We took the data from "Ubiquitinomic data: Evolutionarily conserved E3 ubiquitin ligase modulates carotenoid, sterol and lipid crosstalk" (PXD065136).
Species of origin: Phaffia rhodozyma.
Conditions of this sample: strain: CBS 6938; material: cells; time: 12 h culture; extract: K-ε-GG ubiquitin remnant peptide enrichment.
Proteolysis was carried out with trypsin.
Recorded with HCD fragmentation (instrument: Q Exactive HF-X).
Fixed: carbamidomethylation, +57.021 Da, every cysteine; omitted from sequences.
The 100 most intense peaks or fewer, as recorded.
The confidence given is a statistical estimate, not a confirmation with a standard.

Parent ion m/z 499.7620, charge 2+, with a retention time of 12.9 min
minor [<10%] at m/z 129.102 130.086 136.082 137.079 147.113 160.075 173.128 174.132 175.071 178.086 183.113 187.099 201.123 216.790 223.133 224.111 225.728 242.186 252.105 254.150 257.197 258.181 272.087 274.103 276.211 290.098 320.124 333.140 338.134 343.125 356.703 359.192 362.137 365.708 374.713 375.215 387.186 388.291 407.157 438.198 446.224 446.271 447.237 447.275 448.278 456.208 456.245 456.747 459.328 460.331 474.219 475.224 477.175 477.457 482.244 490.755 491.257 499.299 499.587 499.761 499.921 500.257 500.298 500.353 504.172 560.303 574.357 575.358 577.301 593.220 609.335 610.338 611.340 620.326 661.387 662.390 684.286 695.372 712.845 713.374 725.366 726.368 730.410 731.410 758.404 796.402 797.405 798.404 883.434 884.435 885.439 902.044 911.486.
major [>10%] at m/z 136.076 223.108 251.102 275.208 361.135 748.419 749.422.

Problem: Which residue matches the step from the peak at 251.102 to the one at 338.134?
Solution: Delta = 87.032; match: serine (S) (residue mass 87.032).

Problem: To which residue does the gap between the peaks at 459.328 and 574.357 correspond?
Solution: Between the peaks lies a gap of 115.029, matching aspartate (D), for which the residue mass is 115.027.

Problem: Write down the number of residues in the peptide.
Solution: It contains 9 residues.

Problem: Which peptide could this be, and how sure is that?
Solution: SYSSDAIKK
ID confidence: 99%
Alternative assignments: none close

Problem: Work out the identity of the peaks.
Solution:
  223.108 a2
  748.419 y7
  251.102 b2
  749.422 y7 13C
  275.208 y2
  136.076 Imm-Y
  361.135 int. SSDA
  661.387 y6
  129.102 y1-H2O
  224.111 a2 13C
  499.761 precursor^2+
  147.113 y1
  456.245 y8^2+
  459.328 y4
  730.410 y7-H2O
  574.357 y5
  490.755 precursor-H2O^2+
  130.086 y1-NH3
  374.713 y7^2+
  242.186 int. IK
  662.390 y6 13C
  274.103 int. SDA
  257.197 y2-H2O
  290.098 int. SSD
  365.708 y7-H2O^2+
  338.134 b3
  388.291 y3
  911.486 y8
  456.747 y8^2+ 13C
  320.124 b3-H2O
  252.105 b2 13C
  387.186 int. SDAI
  593.220 b6-H2O
  491.257 precursor-H2O^2+ 13C
  276.211 y2 13C
  362.137 int. SSDA 13C
  731.410 y7-H2O 13C
  375.215 y7^2+ 13C
  175.071 int. SS
  447.237 y8-H2O^2+
  272.087 int. SSD-H2O
  460.331 y4 13C
  575.358 y5 13C
  258.181 y2-NH3
  137.079 Imm-Y 13C
  407.157 b4-H2O

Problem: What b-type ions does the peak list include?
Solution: b2 and b3.

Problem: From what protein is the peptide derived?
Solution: Citrate synthase (CIT1, A0A1C9UKZ3), residues 448 to 456; it is shared, with other genes numbering 1.